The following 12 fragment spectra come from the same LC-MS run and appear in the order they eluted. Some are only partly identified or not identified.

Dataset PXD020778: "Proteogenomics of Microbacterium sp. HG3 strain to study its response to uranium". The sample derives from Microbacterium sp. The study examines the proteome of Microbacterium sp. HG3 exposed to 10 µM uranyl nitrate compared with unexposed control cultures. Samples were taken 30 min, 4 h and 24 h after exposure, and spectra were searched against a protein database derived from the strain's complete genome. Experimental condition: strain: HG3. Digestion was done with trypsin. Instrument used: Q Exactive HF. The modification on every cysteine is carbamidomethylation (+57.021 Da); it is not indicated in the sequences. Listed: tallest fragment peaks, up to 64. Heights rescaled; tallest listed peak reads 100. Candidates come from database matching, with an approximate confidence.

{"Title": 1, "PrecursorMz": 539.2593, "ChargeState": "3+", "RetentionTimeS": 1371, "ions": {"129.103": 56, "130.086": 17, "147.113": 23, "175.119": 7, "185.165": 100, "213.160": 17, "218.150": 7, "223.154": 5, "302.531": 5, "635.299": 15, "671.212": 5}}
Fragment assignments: 175.119 [y1 +R]; 129.103 [b2(2+) +KK]
Peptide: KKDYDEEALFDSR (prob. 55%)

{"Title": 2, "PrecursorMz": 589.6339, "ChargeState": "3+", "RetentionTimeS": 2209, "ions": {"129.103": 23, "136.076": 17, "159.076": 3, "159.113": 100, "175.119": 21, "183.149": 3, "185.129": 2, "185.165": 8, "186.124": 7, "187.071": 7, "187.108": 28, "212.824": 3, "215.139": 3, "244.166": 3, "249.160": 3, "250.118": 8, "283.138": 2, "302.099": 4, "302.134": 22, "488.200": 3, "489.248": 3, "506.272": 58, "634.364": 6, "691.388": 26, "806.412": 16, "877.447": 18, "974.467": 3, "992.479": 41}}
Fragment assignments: -
Peptide: not identified

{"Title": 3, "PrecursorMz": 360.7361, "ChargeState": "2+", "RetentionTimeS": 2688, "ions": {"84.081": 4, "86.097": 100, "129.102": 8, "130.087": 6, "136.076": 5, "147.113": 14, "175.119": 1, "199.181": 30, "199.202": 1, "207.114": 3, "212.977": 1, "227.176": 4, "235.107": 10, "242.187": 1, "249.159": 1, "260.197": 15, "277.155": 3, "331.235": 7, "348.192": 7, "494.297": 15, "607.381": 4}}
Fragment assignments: -
Peptide: unassigned

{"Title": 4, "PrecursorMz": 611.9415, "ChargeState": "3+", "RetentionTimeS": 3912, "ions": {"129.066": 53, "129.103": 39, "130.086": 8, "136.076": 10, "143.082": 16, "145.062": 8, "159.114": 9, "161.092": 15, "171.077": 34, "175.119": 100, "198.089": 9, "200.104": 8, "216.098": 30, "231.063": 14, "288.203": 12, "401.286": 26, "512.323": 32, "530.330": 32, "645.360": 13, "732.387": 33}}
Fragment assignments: -
Peptide: none found

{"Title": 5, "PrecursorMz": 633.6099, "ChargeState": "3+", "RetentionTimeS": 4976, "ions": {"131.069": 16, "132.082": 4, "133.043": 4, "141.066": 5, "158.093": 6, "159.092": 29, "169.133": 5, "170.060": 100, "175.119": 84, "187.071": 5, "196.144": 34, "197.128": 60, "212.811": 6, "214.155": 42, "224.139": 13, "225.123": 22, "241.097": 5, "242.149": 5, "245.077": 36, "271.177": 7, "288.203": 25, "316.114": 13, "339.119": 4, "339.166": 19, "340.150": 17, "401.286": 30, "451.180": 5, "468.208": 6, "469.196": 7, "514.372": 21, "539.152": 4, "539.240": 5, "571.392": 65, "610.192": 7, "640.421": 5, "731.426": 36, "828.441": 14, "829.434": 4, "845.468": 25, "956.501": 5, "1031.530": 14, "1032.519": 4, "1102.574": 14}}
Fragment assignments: -
Peptide: none found

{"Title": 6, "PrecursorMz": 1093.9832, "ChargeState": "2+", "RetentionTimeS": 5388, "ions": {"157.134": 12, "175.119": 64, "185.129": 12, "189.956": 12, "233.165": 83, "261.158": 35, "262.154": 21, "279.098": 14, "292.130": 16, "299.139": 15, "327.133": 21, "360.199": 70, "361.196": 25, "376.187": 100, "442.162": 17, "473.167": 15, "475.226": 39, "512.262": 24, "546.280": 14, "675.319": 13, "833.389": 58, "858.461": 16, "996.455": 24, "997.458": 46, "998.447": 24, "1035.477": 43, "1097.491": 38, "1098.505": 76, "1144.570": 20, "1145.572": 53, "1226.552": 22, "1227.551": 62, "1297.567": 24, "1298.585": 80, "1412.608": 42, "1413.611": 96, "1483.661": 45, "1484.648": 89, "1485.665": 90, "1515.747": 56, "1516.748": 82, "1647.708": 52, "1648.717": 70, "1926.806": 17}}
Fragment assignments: -
Peptide: no peptide assigned
Seems to contain ions of: LFDYYADAETYGTENAWR (2+), giving 175.119 [y1]; 261.158 [b2]; 361.196 [y2]; 376.187 [b3]; 546.280 [y4]; 675.319 [y5]; 833.389 [y7]; 996.455 [y8]; 1412.608 [y12]

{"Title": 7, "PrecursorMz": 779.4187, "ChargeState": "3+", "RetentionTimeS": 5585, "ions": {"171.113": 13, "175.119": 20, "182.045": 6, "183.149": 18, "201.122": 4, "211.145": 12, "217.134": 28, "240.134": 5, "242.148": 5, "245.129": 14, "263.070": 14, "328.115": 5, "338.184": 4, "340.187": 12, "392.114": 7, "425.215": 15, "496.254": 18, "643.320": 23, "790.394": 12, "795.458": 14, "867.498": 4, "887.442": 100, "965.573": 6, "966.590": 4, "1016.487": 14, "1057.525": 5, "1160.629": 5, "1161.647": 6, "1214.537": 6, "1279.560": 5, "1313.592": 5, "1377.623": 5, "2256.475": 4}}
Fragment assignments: -
Peptide: no reliable match

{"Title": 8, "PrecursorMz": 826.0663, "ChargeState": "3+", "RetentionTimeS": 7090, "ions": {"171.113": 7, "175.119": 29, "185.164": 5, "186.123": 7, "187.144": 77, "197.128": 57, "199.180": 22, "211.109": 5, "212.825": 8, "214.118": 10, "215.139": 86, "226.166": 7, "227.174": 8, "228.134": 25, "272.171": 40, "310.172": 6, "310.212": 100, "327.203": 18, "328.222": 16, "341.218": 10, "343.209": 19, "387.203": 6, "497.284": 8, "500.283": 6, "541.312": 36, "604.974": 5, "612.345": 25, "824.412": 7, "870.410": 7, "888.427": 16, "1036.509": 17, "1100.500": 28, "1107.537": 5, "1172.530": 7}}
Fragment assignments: -
Peptide: no confident match

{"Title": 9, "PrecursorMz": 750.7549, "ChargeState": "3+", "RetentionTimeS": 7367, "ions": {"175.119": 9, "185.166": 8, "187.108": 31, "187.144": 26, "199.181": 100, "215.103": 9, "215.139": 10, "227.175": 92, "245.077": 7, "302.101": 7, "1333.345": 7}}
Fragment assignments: 175.119 [y1 +R]; 227.175 [b2 +IL]; 199.181 [a2]; 187.144 [internal TL-28]; 215.139 [internal TL]; 245.077 [internal DE]
Peptide: ILIIRRM(+15.99)KPLGYTLDEM(+15.99)R (prob. 30%); else LLLIRRM(+15.99)KPLGYTLDEM(+15.99)R (prob. 30%)
The I/L forms fit the peaks equally well.

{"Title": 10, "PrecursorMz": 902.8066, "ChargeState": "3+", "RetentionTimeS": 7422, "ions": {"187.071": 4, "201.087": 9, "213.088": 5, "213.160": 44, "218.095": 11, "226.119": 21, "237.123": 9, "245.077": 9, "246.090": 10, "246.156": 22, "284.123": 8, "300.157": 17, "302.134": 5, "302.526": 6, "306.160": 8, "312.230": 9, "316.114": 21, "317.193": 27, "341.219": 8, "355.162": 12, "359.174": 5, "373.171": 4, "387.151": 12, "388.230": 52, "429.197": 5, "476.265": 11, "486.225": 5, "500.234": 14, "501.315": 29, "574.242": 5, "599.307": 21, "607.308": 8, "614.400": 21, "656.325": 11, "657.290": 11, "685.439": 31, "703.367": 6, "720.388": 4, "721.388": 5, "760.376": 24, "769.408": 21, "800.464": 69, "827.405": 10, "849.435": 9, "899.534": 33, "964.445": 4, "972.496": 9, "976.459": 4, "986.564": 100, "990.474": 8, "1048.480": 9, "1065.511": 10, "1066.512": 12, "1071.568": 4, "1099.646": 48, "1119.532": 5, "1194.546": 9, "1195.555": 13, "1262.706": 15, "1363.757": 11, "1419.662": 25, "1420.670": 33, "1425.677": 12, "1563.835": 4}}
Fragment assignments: -
Peptide: no peptide assigned
Seems to contain ions of: LADEAVGLGGSTAAETYLSVDALLAAAR (3+), giving 246.156 [y2]; 300.157 [b3]; 317.193 [y3]; 388.230 [y4]; 429.197 [b4]; 500.234 [b5]; 501.315 [y5]; 599.307 [b6]; 614.400 [y6]; 656.325 [b7]; 685.439 [y7]; 769.408 [b8]; 800.464 [y8]; 899.534 [y9]; 986.564 [y10]; 1099.646 [y11]; 1262.706 [y12]; 1363.757 [y13]; 1563.835 [y15]

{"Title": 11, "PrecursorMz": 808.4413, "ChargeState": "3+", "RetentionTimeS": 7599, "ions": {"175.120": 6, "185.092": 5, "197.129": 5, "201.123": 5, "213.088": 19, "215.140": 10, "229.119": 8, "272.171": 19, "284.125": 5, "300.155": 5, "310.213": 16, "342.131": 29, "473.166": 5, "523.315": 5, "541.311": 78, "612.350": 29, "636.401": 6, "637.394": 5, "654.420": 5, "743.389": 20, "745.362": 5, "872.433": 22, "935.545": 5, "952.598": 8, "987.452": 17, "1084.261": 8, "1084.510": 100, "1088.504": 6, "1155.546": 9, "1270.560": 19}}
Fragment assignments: -
Peptide: no confident match

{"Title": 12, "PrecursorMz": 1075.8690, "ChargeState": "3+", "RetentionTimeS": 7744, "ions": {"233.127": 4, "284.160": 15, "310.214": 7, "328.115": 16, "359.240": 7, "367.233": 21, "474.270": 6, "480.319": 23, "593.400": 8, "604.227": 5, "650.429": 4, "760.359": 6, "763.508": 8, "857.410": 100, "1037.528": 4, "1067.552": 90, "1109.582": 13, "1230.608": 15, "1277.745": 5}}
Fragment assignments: -
Peptide: no reliable match